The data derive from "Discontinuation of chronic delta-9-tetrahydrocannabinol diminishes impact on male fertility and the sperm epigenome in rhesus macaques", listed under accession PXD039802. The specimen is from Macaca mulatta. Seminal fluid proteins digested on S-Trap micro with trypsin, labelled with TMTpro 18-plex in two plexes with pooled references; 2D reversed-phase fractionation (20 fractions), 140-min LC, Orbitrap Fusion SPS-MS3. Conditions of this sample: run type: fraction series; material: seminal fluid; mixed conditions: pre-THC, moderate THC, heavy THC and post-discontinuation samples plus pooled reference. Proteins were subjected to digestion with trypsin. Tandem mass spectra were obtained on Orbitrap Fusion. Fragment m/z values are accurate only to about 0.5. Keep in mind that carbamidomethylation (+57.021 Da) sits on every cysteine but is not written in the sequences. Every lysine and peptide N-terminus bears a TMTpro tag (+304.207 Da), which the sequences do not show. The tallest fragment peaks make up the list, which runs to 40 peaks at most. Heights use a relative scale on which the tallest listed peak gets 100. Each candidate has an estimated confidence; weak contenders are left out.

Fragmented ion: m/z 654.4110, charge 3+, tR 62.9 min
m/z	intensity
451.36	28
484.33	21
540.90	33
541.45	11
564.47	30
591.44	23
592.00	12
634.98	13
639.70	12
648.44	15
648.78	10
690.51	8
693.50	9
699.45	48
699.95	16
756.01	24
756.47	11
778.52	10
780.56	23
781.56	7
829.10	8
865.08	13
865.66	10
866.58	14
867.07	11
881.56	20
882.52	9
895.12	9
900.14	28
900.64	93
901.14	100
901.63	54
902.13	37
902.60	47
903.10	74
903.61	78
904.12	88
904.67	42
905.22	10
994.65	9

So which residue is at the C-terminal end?
Lysine, written K.

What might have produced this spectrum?
TKELTSELK (prob. 0.99)

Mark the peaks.
451.36 is y1, 484.33 is b3 2+, 540.90 is b4 2+, 564.47 is y2, 591.44 is b5 2+, 634.98 is b6 2+, 648.78 is parent-H2O 3+, 690.51 is b7-H2O 2+, 693.50 is y3, 699.45 is b7 2+, 756.01 is b8 2+, 778.52 is y8 2+, 780.56 is y4, 781.56 is y4 13C, 881.56 is y5, 882.52 is y5 13C, 994.65 is y6

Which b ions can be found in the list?
b3, b4, b5, b6, b7 and b8.

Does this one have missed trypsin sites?
1 found, after K2.

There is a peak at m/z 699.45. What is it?
Identity of m/z 699.45: b7 2+ - the first 7 residues (TKELTSE), charge 2+.

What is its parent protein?
Lipocalin 2 (LCN2, H9H4D4), residues 200 to 208; number of other genes with the same peptide: 1.